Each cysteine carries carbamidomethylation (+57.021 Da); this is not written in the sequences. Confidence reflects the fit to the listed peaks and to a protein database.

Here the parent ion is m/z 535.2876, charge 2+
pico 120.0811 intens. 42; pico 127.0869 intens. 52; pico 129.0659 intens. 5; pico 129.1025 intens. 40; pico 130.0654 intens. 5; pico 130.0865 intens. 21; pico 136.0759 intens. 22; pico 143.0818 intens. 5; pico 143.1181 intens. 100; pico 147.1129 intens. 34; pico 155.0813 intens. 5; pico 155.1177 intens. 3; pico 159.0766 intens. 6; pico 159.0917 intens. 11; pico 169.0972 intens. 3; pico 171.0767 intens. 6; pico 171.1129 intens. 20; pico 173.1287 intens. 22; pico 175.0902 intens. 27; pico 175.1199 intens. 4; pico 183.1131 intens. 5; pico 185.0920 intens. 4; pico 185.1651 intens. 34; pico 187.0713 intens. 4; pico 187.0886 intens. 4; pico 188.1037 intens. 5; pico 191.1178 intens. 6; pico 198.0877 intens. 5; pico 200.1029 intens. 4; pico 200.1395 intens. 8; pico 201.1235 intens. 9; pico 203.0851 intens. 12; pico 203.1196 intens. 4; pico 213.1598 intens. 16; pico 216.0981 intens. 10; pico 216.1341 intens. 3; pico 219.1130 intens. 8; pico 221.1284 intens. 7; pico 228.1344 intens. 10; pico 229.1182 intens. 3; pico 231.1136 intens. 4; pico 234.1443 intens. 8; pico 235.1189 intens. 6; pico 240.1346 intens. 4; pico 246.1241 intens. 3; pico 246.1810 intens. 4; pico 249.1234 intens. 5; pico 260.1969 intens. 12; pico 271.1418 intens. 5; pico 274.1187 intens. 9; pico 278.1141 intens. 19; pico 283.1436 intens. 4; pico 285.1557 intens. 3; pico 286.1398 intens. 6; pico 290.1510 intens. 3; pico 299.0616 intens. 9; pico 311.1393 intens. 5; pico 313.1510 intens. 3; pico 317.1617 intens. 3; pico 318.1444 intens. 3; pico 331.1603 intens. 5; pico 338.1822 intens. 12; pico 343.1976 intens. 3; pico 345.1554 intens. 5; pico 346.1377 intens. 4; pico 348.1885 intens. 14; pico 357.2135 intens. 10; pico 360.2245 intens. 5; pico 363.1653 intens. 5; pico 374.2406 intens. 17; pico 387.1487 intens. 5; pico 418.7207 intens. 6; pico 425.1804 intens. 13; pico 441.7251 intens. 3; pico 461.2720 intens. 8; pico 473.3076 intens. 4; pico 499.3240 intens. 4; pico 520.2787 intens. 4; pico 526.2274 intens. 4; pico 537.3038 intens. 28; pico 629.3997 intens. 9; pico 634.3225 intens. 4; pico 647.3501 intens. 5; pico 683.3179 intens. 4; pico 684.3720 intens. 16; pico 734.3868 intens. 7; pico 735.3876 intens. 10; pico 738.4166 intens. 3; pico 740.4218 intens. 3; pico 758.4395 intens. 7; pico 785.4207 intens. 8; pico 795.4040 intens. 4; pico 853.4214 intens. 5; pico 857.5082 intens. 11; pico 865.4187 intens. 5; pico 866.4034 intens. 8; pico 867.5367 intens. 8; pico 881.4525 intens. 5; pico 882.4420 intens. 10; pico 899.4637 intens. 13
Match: GLNTFYNIK
Match confidence: confident, 99%
Modified residues: none
Formula: C50H76N12O14
Bonds covered: 7 of 8
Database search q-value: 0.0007
Precursor neutral mass: 1068.561 Da
Peak identities:
ion	m/z
a2	143.1181
imm. F	120.0811
y1-H2O	129.1025
y1	147.1129
y4	537.3038
imm. Y	136.0759
y1-NH3	130.0865
b2	171.1129
y3	374.2406
y5	684.3720
y7	899.4637
int(FYN)	425.1804
y2	260.1969
y3-NH3	357.2135
y7-NH3	882.4420
y6	785.4207
y7-H2O	881.4525
int(NTF)	363.1653
int(NTF-H2O)	345.1554
y4-NH3	520.2787
int(NTFY)	526.2274
y7-NH3++	441.7251
b3	285.1557
Apparently also in the isolation window: AMMSWINSK, 2+, precursor 534.25. Ions: b2 203.0851, y2 234.1443, y3 348.1885, y4 461.2720, y5 647.3501, y6 734.3868, y7 865.4187

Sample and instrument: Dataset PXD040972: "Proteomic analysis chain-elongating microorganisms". Sample conditions: organism: Clostridium kluyveri-dominated enrichment culture; material: cell pellet; medium: mineral medium. Protease: trypsin. Note that the data were acquired on Q Exactive with HCD fragmentation.